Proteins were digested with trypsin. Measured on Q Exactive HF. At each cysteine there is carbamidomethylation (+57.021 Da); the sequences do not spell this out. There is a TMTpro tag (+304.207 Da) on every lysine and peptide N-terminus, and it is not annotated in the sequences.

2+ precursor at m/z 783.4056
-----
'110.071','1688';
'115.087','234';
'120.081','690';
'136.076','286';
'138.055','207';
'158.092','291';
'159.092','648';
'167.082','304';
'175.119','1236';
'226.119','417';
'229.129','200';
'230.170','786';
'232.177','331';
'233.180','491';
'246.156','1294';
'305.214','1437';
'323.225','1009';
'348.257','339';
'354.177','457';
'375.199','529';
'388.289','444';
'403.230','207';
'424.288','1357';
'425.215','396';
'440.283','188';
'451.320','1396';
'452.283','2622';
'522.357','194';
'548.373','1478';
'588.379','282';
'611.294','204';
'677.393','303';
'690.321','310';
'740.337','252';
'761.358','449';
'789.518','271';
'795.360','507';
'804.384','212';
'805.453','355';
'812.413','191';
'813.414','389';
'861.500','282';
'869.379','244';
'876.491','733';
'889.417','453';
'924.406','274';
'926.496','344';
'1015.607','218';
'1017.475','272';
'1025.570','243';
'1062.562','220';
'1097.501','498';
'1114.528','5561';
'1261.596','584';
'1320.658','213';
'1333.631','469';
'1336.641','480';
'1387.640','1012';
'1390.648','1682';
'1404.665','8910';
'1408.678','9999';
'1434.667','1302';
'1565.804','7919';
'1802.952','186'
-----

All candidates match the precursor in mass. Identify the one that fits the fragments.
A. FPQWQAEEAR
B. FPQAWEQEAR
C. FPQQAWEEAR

Answer: C
For the b and y ions, the match counts are 10 for A, 9 for B and 14 for C.

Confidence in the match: 0.99
Ions assigned: precursor at 1565.804 | y9 at 1114.528 | b1 at 452.283 | whole tag at 305.214 | a1 at 424.288 | y2 at 246.156 | y1 at 175.119 | b5 at 876.491 | imm(F) at 120.081 | imm(W) at 159.092 | y3 at 375.199 | y9-NH3 at 1097.501 | internal PQQ at 354.177 | y7 at 889.417 | y6 at 761.358 | internal PQQA at 425.215 | b4 at 805.453 | y5 at 690.321 | b3 at 677.393 | y1-NH3 at 158.092 | y8 at 1017.475 | internal PQQAWE at 740.337 | b6 at 1062.562 | b8 at 1320.658 | internal PQQAW at 611.294 | y2-NH3 at 229.129